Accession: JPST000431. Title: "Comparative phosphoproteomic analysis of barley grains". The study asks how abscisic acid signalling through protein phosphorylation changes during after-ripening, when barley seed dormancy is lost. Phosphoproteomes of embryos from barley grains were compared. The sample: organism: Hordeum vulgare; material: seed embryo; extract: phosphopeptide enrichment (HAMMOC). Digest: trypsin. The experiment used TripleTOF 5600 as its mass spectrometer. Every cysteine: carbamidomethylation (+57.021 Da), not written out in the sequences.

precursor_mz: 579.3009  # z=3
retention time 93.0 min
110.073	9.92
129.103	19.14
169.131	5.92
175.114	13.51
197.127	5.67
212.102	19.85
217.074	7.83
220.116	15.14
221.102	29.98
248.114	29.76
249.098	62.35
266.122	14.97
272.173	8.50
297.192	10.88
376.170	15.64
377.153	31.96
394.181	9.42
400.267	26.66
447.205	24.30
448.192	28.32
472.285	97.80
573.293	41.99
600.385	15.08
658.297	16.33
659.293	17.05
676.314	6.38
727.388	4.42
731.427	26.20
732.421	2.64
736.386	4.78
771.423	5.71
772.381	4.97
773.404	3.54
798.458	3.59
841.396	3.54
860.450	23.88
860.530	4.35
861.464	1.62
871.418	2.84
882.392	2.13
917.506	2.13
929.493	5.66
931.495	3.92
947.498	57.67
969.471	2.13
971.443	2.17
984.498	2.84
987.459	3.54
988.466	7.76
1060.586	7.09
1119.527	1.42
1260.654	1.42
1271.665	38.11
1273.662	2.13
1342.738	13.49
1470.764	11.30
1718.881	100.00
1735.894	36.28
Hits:
- QHQAPNISEMKPVTR	very high
PTMs: none; Formula: C73H122N24O23S; Precursor error: -1.5 ppm; Intensity explained: 70%; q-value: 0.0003; Neutral mass: 1734.881 Da; Stretches of unproven order: Q1-H2, P5-N6, P12-R15
Fragment annotation: 472.285 (y4) | 249.098 (b2-NH3) | 947.498 (y8) | 573.293 (precursor-H2O^3) | 1271.665 (y11) | 1735.894 (precursor) | 377.153 (b3-NH3) | 248.114 (b2-H2O) | 448.192 (b4-NH3) | 731.427 (y6) | 447.205 (b4-H2O) | 860.450 (y7) | 212.102 (PN internal) | 659.293 (b6-NH3) | 658.297 (b6-H2O) | 376.170 (b3-H2O) | 600.385 (y5) | 266.122 (b2) | 1342.738 (y12) | 1470.764 (y13) | 110.073 (imm H) | 394.181 (b3) | 988.466 (b9-NH3) | 1060.586 (y9) | 676.314 (b6) | 197.127 (PV internal) | 929.493 (y8-H2O) | 772.381 (b7-NH3) | 727.388 (y13-NH3^2) | 987.459 (b9-H2O)